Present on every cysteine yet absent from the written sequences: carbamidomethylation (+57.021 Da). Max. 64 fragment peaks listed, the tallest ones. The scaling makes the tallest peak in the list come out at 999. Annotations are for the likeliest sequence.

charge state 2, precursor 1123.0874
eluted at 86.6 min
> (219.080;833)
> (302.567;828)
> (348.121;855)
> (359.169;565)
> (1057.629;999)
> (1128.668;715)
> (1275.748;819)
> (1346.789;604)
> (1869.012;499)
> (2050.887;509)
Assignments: 1057.629 (y10); 1128.668 (y11); 1275.748 (y12); 1346.789 (y13); 219.080 (b2); 348.121 (b3); 359.169 (PNF internal)
Likeliest peptide: M(ox)AEYSVTTAFAPNFLVALVGK - 0.90
Elemental formula: C104H161N23O30S
Precursor mass error: +4.5 ppm
Backbone bonds with an ion: 6 of 20
Taxon: Aspergillus brasiliensis
Stretches of unproven order: M1-A2, Y4-T8, P12-K21

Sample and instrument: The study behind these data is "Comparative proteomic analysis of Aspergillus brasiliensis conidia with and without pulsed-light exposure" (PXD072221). Derived from Aspergillus brasiliensis CBS 101740. Recorded for this sample: strain: CBS 101740; material: conidia; treatment: untreated control; dose: 0 J/cm2. The sample was digested using trypsin. Recorded on Q Exactive HF.